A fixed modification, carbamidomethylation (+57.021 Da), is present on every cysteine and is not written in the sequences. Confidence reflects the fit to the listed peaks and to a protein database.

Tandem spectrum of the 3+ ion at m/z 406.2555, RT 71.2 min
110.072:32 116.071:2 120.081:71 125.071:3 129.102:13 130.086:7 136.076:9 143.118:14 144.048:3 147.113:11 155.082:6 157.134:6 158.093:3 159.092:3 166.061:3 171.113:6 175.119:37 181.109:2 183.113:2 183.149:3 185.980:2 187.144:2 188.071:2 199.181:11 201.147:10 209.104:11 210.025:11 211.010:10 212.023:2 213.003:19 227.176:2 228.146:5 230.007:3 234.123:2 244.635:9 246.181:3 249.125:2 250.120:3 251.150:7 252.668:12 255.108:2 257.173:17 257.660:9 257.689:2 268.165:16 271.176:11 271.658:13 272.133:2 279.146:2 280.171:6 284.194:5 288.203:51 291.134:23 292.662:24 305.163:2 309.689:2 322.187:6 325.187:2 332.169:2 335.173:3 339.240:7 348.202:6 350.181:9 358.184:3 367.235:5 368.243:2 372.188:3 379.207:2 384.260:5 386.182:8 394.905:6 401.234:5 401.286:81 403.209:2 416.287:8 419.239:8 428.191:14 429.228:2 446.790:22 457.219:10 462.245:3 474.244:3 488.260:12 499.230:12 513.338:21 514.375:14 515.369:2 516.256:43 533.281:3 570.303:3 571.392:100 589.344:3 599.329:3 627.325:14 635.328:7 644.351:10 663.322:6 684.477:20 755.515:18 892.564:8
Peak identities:
175.119 → y1
288.203 → y2
401.286 → y3
201.147 → y3²⁺
514.375 → y4
257.689 → y4²⁺
571.392 → y5
684.477 → y6
755.515 → y7
892.564 → y8
446.790 → y8²⁺
368.243 → y10³⁺
325.187 → b3
462.245 → b4
533.281 → b5
158.093 → y1-NH3
271.176 → y2-NH3
384.260 → y3-NH3
516.256 → b5-NH3
143.118 → int(IG-CO)
171.113 → int(IG)
181.109 → int(HA-CO)
199.181 → int(LL-CO)
209.104 → int(HA)
227.176 → int(LL)
251.150 → int(IH)
322.187 → int(IHA)
348.202 → int(PIH)
379.207 → int(HAIG)
419.239 → int(PIHA)
589.344 → int(PIHAIG)
110.072 → immonium H
Candidate peptides:
  NPIHAIGLLIR (0.99)
PTMs: none | Formula: C56H97N17O13 | Precursor mass error: -0.4 ppm | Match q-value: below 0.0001 | Source protein: Nuclear pore complex protein Nup160 (NUP160, Q12769) | Observed mass: 1215.745 Da | Order taken from the database: P2-I3

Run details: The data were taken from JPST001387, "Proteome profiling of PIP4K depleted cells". Source species: Homo sapiens. Sample details: strain: U2OS; material: cells. Peptides were produced with trypsin as the protease. Data were collected on Q Exactive.